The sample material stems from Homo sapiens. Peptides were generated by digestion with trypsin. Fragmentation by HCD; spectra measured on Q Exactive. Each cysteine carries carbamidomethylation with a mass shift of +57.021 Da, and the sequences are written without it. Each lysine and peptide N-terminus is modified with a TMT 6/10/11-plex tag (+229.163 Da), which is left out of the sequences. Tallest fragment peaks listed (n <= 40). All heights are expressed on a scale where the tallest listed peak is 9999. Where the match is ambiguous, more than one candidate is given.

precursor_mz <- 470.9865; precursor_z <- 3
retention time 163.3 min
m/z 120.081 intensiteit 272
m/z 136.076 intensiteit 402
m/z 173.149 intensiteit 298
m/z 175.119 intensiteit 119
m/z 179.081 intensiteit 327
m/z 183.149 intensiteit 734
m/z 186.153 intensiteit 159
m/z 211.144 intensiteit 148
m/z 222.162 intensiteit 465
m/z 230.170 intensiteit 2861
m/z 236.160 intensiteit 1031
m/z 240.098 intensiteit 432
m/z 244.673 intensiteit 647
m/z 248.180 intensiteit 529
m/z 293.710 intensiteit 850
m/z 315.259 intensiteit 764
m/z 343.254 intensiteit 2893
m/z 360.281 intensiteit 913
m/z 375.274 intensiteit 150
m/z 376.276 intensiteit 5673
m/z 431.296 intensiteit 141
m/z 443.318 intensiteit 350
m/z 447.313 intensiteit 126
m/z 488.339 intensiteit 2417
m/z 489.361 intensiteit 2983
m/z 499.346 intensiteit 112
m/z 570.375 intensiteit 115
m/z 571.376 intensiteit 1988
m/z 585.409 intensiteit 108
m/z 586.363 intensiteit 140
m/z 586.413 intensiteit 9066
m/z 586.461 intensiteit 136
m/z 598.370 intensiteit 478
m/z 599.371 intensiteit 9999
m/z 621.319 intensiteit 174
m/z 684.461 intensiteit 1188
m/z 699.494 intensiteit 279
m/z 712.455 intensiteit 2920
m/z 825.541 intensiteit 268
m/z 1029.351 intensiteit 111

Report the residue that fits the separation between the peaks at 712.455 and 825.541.
With a residue mass of 113.084, leucine or isoleucine (L/I) matches the gap of 113.086.

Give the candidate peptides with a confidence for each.
LQQLLPLK
Reliability: near certain, 99%

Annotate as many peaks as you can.
376.28 y1
489.36 y2
586.41 y3
293.71 y3^2+
699.49 y4
343.25 b1
599.37 b3
712.46 b4
825.54 b5
315.26 a1
443.32 a2
571.38 a3
684.46 a4
183.15 int LP-28
211.14 int LP
230.17 cleaved tag